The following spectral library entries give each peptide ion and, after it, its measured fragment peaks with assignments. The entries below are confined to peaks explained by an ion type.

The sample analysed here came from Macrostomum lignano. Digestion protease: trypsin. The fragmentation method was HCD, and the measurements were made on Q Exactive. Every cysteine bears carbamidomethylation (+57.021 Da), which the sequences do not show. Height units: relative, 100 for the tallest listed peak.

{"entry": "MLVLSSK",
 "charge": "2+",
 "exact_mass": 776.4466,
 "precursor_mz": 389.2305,
 "ions": [[104.053, 50.0, "immonium M"], [129.102, 30.3, "y1-H2O"], [130.086, 12.5, "y1-NH3"], [147.113, 21.0, "y1"], [185.165, 15.9, "int(LV-CO)"], [201.124, 4.5, "int(LS)"], [213.160, 18.4, "int(LV)"], [216.134, 6.2, "y2-H2O"], [217.137, 100.0, "a2"], [234.145, 26.5, "y2"], [245.132, 18.5, "b2"], [303.166, 5.4, "y3-H2O"], [321.177, 50.5, "y3"], [416.250, 4.4, "y4-H2O"], [434.261, 31.1, "y4"], [533.330, 45.8, "y5"], [646.414, 21.0, "y6"]]}
Match confidence: almost certain, 99%

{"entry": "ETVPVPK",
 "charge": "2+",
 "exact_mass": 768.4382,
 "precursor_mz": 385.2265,
 "ions": [[102.055, 4.8, "a1"], [129.102, 27.2, "y1-H2O"], [130.086, 8.2, "y1-NH3"], [147.113, 16.6, "y1"], [169.134, 15.8, "int(VP-CO)"], [173.129, 6.3, "int(TV-CO)"], [197.129, 12.2, "int(VP)"], [201.123, 4.5, "int(TV)"], [203.103, 3.8, "a2"], [213.087, 10.3, "b2-H2O"], [220.647, 10.9, "y4^2+"], [226.155, 14.7, "y2-H2O"], [231.098, 3.0, "b2"], [244.166, 100.0, "y2"], [343.234, 5.5, "y3"], [440.287, 18.6, "y4"], [539.355, 3.3, "y5"]]}
Match confidence: almost certain, 98%

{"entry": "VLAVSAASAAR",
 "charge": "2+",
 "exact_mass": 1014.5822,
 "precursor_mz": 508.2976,
 "ions": [[143.118, 9.4, "int(AV-CO)"], [157.133, 8.0, "int(LA-CO)"], [158.092, 7.8, "y1-NH3"], [171.113, 6.1, "int(AV)"], [175.119, 17.5, "y1"], [185.128, 5.6, "int(LA)"], [185.165, 100.0, "a2"], [213.160, 53.6, "b2"], [284.197, 17.3, "b3"], [404.225, 4.9, "y4"], [475.261, 7.7, "y5"], [546.299, 8.9, "y6"], [633.332, 30.5, "y7"], [732.401, 15.0, "y8"], [803.438, 34.5, "y9"]]}
Match confidence: almost certain, 99%